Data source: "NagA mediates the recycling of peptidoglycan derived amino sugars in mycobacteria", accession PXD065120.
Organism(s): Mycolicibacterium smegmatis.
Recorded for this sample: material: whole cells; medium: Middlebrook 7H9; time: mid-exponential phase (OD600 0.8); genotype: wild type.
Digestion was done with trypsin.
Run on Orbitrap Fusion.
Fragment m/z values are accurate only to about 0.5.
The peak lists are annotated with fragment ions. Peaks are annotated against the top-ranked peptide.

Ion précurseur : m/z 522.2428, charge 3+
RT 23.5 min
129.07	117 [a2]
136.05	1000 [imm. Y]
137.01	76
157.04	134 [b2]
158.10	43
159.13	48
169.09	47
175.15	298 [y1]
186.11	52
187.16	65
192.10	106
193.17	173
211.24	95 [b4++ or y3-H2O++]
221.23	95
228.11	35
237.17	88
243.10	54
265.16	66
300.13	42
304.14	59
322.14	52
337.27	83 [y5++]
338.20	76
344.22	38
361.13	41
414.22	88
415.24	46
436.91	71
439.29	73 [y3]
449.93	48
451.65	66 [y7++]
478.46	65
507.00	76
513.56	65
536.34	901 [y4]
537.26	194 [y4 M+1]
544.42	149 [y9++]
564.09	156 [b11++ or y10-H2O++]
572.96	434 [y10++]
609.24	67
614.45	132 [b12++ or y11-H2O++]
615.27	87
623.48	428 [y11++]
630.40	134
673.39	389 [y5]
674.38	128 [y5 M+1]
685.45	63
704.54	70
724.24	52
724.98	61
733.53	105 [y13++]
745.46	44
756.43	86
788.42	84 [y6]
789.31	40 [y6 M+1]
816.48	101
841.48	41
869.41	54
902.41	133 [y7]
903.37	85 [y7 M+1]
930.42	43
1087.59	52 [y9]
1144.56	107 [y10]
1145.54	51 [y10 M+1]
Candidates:
#1 VGYTGGQNDHPTYR (prob. 99%)
PTMs: none | Error: -0.0 ppm | Intensity explained: 67% | Backbone bonds with an ion: 11 of 13 | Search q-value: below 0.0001 | Source protein: Peptide methionine sulfoxide reductase MsrA (msrA, A0R6A2) | Residues: 32-45 | Order not shown by the fragments: G6-Q7, T12-Y13